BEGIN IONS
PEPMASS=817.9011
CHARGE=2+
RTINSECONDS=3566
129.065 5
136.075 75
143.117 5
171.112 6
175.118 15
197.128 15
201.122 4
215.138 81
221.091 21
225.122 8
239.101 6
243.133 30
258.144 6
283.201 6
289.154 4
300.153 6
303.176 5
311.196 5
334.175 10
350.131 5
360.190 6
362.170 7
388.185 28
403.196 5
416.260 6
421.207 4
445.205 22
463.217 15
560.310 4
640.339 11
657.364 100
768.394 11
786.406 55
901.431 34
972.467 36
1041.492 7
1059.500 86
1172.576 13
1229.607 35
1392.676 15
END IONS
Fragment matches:
175.12  y1
303.18  y2
416.26  y3
560.31  y5
657.36  y6
786.41  y7
901.43  y8
972.47  y9
1059.50  y10
1172.58  y11
1229.61  y12
1392.68  y13
243.13  b2
463.22  b4
640.34  y6-NH3
768.39  y7-H2O
1041.49  y10-H2O
225.12  b2-H2O
388.19  b3-H2O
445.21  b4-H2O
215.14  a2
143.12  int GL-CO
171.11  int GL
201.12  int LS
221.09  int YG
258.14  int GLS
334.18  int IYG
421.21  int YGLS
136.08  immonium Y
Interpretation: EIYGLSADEPGSLQR, probability 0.99
PTMs: none
Molecular formula: C70H111N19O26
Error: -4.4 ppm
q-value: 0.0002
Taxon: Nitrospira moscoviensis
Measured neutral mass: 1633.788 Da
Residues whose order the peaks leave open: E1-I2, G11-S12

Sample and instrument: Sample source (organism): Nitrospira moscoviensis. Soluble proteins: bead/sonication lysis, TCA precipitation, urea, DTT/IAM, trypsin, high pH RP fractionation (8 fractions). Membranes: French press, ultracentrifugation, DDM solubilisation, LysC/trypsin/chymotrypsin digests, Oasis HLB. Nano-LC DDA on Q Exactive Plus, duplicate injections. Experimental condition: run type: fraction series; strain: M-1; genome: NZ_CP011801.1; material: cells; medium: NOB mineral salts medium with nitrite; setting: membrane bioreactor, steady state; extract: soluble protein fraction, high pH reversed-phase fractionated; fraction: high pH fraction 3. Digestion was done with trypsin.